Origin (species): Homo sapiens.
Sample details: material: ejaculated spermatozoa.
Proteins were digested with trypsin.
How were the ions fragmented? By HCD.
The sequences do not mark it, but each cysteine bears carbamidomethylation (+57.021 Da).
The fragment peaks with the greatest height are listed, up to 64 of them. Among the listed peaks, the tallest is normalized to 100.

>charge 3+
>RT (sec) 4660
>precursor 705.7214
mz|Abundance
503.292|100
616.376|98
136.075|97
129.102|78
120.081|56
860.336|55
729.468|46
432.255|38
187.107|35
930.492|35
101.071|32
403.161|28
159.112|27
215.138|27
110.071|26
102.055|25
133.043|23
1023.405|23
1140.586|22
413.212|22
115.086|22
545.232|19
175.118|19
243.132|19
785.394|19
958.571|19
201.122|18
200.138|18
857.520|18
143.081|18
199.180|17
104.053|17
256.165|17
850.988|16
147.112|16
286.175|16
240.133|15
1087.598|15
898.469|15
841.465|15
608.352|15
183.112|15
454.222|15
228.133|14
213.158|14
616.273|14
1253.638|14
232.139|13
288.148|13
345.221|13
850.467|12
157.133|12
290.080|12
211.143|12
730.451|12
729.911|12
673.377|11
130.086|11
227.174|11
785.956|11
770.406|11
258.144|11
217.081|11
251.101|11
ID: AALCELLEKETQIIASIGR (99%)
Modifications: only the fixed ones
Calculated mass: 2114.1405 Da
Explained intensity: 44%
Taxon: Homo sapiens
Neutral mass: 2114.142 Da
Order not shown by the fragments: L6-E8
Peak identities:
- y1, 175.118
- y2, 232.139
- y3, 345.221
- y4, 432.255
- y5, 503.292
- y6, 616.376
- y7, 729.468
- y8, 857.520
- y9, 958.571
- y10, 1087.598
- y11^2+, 608.352
- y14^2+, 785.956
- y15^2+, 850.467
- y16^2+, 930.492
- b2, 143.081
- b3, 256.165
- b5, 545.232
- y15-H2O^2+, 841.465
- a2, 115.086
- int(SIG-H2O), 240.133
- int(SIG), 258.144
- int(LCE), 403.161
- imm. Q, 101.071
- imm. E, 102.055
- imm. C(cam), 133.043